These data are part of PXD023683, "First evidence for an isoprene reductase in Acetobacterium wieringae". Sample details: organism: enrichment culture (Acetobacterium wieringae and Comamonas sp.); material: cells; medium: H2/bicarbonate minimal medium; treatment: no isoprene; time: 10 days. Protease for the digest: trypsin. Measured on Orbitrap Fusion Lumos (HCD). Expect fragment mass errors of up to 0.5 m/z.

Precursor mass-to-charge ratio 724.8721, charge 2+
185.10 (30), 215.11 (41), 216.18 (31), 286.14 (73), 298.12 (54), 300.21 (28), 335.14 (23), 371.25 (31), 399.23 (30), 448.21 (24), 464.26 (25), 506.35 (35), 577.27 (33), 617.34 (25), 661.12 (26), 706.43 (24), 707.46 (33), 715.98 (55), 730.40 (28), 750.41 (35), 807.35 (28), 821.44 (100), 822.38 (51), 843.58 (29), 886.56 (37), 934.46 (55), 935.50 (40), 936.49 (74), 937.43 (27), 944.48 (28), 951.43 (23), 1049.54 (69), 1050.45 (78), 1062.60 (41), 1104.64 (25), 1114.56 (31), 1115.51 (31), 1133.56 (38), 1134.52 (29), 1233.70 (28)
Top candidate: EIRDPFQVESTK [0.90]
Modifications: none | Elemental formula: C63H101N17O22 | Calculated monoisotopic mass: 1447.7307 Da | Explained intensity: 27% | Bond coverage: 5 of 11
Peaks accounted for: 215.11 -> a2 | 335.14 -> y3 | 371.25 -> a3 | 399.23 -> b3 | 464.26 -> y4 | 715.98 -> prec-H2O^2 | 730.40 -> a6 | 886.56 -> b7 | 935.50 -> y8 | 1050.45 -> y9 | 1114.56 -> b9